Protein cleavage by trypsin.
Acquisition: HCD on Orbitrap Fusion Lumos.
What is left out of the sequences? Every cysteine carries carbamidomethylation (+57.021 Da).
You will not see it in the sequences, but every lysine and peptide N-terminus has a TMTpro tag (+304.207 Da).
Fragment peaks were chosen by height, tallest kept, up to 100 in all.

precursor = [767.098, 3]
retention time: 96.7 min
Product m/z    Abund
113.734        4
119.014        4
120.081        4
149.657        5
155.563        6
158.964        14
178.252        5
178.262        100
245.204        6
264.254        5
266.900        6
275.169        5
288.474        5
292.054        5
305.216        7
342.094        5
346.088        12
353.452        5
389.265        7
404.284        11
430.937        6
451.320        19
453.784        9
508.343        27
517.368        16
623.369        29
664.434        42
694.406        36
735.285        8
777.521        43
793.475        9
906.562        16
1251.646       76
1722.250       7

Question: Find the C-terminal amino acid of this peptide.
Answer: K = lysine.

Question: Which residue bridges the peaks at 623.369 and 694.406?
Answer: Gap: 71.037 | Match: alanine (A) | Residue mass: 71.037

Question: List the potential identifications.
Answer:
- VIFLEDDDIAAVADGK: 0.99

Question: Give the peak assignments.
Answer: 120.081 [immonium F], 305.216 [whole tag], 346.088 [int DDD], 404.284 [b(1)], 451.320 [y(1)], 508.343 [y(2)], 517.368 [b(2)], 623.369 [y(3)], 664.434 [b(3)], 694.406 [y(4)], 777.521 [b(4)], 793.475 [y(5)], 906.562 [b(5)], 1251.646 [b(8)]